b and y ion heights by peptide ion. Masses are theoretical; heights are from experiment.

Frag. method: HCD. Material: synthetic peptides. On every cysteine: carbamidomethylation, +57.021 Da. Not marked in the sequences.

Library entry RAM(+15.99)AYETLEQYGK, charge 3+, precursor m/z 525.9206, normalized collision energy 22
1209.557 ... 1 b10
1081.498 ... 1 b9
967.473 ... 21 y8
952.456 ... 8 b8
839.372 ... 43 b7
838.430 ... 55 y7
738.324 ... 45 b6
737.383 ... 42 y6
686.814 ... 2 b11++
624.299 ... 100 y5
609.281 ... 41 b5
565.772 ... 3 y9++
541.253 ... 3 b9++
495.256 ... 22 y4
484.240 ... 1 y8++
476.731 ... 5 b8++
446.218 ... 55 b4
420.189 ... 21 b7++
419.719 ... 20 y7++
375.181 ... 9 b3
369.666 ... 10 b6++
369.195 ... 15 y6++
367.198 ... 15 y3
312.653 ... 2 y5++
305.144 ... 15 b5++
223.613 ... 2 b4++
204.134 ... 13 y2
188.094 ... 3 b3++
147.113 ... 2 y1

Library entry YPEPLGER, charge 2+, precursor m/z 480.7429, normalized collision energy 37
797.415 ... 17 y7
700.362 ... 20 y6
571.320 ... 100 y5
487.219 ... 2 b4
474.267 ... 10 y4
399.211 ... 2 y7++
361.183 ... 11 y3
304.162 ... 1 y2
286.164 ... 13 y5++
261.123 ... 8 b2
175.119 ... 10 y1

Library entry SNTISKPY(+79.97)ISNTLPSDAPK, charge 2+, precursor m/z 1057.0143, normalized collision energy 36
1499.714 ... 3 b13
1482.688 ... 20 y13
1385.635 ... 2 y12
1142.605 ... 2 y11
1084.507 ... 7 b9
1029.521 ... 11 y10
971.423 ... 3 b8
956.477 ... 2 y17++
942.489 ... 3 y9
828.446 ... 7 y8
805.895 ... 6 y14++
741.847 ... 14 y13++
727.398 ... 9 y7
631.341 ... 3 b6
614.314 ... 100 y6
517.262 ... 5 y5
503.246 ... 8 b5
430.230 ... 3 y4
416.214 ... 11 b4
315.203 ... 22 y3
303.130 ... 63 b3
244.166 ... 65 y2
202.082 ... 31 b2
147.113 ... 10 y1

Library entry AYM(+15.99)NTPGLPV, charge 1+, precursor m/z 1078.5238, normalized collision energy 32
864.392 ... 19 b8
751.308 ... 5 b7
597.234 ... 39 b5
583.345 ... 4 y6
496.186 ... 10 b4
482.297 ... 64 y5
382.143 ... 22 b3
328.223 ... 6 y3
235.108 ... 7 b2
215.139 ... 100 y2

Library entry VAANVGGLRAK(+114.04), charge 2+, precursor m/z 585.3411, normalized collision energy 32
1070.607 ... 4 y10
999.569 ... 18 y9
928.532 ... 18 y8
814.489 ... 23 y7
715.421 ... 100 y6
682.388 ... 2 b8
658.399 ... 15 y5
601.378 ... 3 y4
488.294 ... 3 y3
455.261 ... 5 b5
407.748 ... 3 y7++
356.193 ... 15 b4
332.193 ... 2 y2
261.156 ... 9 y1
242.150 ... 6 b3
171.113 ... 18 b2

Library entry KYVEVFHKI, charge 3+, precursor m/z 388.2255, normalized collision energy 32
903.472 ... 7 b7
871.504 ... 12 y7
772.435 ... 35 y6
643.393 ... 25 y5
619.345 ... 8 b5
544.324 ... 50 y4
520.277 ... 33 b4
436.255 ... 5 y7++
397.256 ... 100 y3
391.234 ... 38 b3
292.166 ... 15 b2
272.666 ... 17 y4++
260.197 ... 93 y2
199.132 ... 10 y3++
132.102 ... 22 y1

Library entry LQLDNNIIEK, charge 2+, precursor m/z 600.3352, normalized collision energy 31
1086.579 ... 6 y9
958.520 ... 100 y8
845.436 ... 37 y7
811.431 ... 2 b7
730.409 ... 15 y6
698.347 ... 1 b6
616.366 ... 5 y5
502.324 ... 5 y4
470.261 ... 2 b4
389.239 ... 19 y3
355.234 ... 2 b3
276.155 ... 12 y2
242.150 ... 63 b2
147.113 ... 9 y1

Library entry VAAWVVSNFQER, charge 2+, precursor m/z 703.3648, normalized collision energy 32
1306.654 ... 3 y11
1235.617 ... 11 y10
1164.580 ... 21 y9
978.500 ... 76 y8
879.432 ... 100 y7
780.363 ... 59 y6
693.331 ... 13 y5
579.289 ... 7 y4
527.298 ... 9 b5
432.220 ... 3 y3
428.229 ... 24 b4
304.162 ... 3 y2
242.150 ... 17 b3
175.119 ... 8 y1
171.113 ... 27 b2

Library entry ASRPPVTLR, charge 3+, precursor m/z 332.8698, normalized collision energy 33
682.425 ... 45 y6
608.352 ... 4 b6
585.372 ... 19 y5
488.319 ... 20 y4
463.283 ... 45 y8++
419.767 ... 10 y7++
412.230 ... 59 b4
389.251 ... 100 y3
341.716 ... 11 y6++
315.178 ... 78 b3
293.190 ... 5 y5++
288.203 ... 21 y2
255.145 ... 11 b5++
206.619 ... 8 b4++
175.119 ... 87 y1
159.076 ... 5 b2
158.092 ... 27 b3++

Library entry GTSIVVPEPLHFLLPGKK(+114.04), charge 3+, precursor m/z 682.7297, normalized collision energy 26
1489.853 ... 1 y12
1263.757 ... 1 y10
944.556 ... 3 y16++
916.561 ... 2 y7
901.040 ... 4 y15++
844.498 ... 40 y14++
794.964 ... 48 y13++
769.493 ... 1 y6
745.430 ... 100 y12++
696.904 ... 1 y11++
656.409 ... 2 y5
632.382 ... 9 y10++
557.329 ... 5 b6
543.325 ... 12 y4
458.261 ... 9 b5
359.193 ... 6 b4
261.156 ... 3 y1
246.108 ... 1 b3
159.076 ... 1 b2

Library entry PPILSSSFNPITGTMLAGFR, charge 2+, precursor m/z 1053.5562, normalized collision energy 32
1798.916 ... 21 y17
1685.832 ... 36 y16
1598.800 ... 27 y15
1511.767 ... 19 y14
1424.735 ... 19 y13
1277.667 ... 34 y12
1163.624 ... 100 y11
1066.571 ... 9 y10
1005.030 ... 8 y19++
953.487 ... 23 y9
943.488 ... 21 b9
852.440 ... 18 y8
829.445 ... 5 b8
694.370 ... 7 y6
682.377 ... 9 b7
595.345 ... 5 b6
563.330 ... 4 y5
508.313 ... 18 b5
450.246 ... 9 y4
421.281 ... 39 b4
379.209 ... 7 y3
308.197 ... 42 b3
195.113 ... 11 b2
175.119 ... 13 y1